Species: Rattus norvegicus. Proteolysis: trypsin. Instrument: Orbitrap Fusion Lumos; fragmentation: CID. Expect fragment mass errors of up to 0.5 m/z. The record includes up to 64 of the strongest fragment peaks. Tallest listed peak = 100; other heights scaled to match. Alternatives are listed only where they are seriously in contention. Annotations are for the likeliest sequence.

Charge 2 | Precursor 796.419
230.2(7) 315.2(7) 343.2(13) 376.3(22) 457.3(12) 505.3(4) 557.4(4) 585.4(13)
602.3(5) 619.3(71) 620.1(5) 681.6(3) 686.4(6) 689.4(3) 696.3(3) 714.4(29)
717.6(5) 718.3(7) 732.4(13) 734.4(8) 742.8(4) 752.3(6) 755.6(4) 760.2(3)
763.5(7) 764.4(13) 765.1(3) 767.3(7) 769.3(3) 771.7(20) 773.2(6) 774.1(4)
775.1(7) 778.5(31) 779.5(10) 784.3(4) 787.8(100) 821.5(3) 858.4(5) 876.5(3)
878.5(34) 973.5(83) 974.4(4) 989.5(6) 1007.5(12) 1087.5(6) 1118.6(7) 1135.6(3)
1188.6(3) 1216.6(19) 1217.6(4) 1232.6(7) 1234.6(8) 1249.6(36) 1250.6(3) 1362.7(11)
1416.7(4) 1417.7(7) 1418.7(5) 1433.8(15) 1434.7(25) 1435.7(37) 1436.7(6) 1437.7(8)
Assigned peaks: 376.3 (y1); 505.3 (y2); 619.3 (y3); 734.4 (y4); 821.5 (y5); 878.5 (y6); 1007.5 (y7); 1135.6 (y8); 1249.6 (y9); 343.2 (b1); 457.3 (b2); 585.4 (b3); 714.4 (b4); 858.4 (b6); 973.5 (b7); 1087.5 (b8); 1216.6 (b9); 602.3 (y3-NH3); 989.5 (y7-H2O); 1118.6 (y8-NH3); 1232.6 (y9-NH3); 557.4 (a3); 686.4 (a4); 1188.6 (a9); 787.8 (p-H2O++); 974.4 (b7 13C); 1217.6 (b9 13C); 1250.6 (y9 13C)
Ranked matches:
1) [TMT6plex]-INQEGSDNEK[TMT6plex]: 99%
Modified residues: a TMT 6/10/11-plex tag on the N-terminus and a TMT 6/10/11-plex tag on K10 | Calculated monoisotopic mass: 1590.8255 Da | Matched intensity: 63% | Bond coverage: 9 of 9 | Neutral mass: 1590.823 Da | Residues the ladder does not order: none